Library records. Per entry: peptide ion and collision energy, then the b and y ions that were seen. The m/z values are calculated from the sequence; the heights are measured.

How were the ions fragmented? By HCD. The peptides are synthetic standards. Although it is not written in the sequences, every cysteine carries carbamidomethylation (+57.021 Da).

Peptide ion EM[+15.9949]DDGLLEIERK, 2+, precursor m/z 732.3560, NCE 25
147.113 14 <y1>
277.085 17 <b2>
303.214 42 <y2>
392.112 10 <b3>
432.257 17 <y3>
479.290 32 <y8++>
507.139 38 <b4>
536.803 48 <y9++>
545.341 57 <y4>
594.317 34 <y10++>
667.835 19 <y11++>
674.383 80 <y5>
677.245 13 <b6>
787.467 100 <y6>
900.551 11 <y7>
957.573 97 <y8>
1072.600 16 <y9>
1187.627 70 <y10>

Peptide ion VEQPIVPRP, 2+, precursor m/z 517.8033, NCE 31
229.118 20 <b2>
339.719 12 <y6++>
357.177 9 <b3>
369.224 24 <y3>
468.293 7 <y4>
581.377 9 <y5>
678.430 100 <y6>
806.488 10 <y7>

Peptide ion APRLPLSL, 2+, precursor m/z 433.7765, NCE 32
132.102 62 <y1>
169.097 2 <b2>
219.134 79 <y2>
219.645 5 <b4++>
268.171 46 <b5++>
324.713 2 <b6++>
325.198 18 <b3>
332.218 1 <y3>
368.229 6 <b7++>
398.258 1 <y7++>
429.271 2 <y4>
438.282 60 <b4>
535.335 6 <b5>
648.419 100 <b6>
698.456 4 <y6>
735.451 38 <b7>
795.509 6 <y7>

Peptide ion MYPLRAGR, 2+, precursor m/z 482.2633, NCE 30
175.119 17 <y1>
230.143 1 <y4++>
232.140 2 <y2>
295.111 15 <b2>
303.178 9 <y3>
335.211 100 <y6++>
395.207 1 <b7++>
416.743 26 <y7++>
459.279 3 <y4>
572.363 3 <y5>
661.349 3 <b5>
669.415 47 <y6>
789.408 8 <b7>
832.479 4 <y7>

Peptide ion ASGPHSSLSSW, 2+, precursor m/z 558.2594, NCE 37
159.076 4 <b2>
205.097 100 <y1>
292.129 55 <y2>
450.210 25 <b5>
537.242 24 <b6>
579.277 5 <y5>
624.274 29 <b7>
666.309 7 <y6>
737.358 25 <b8>
824.390 17 <b9>
911.422 8 <b10>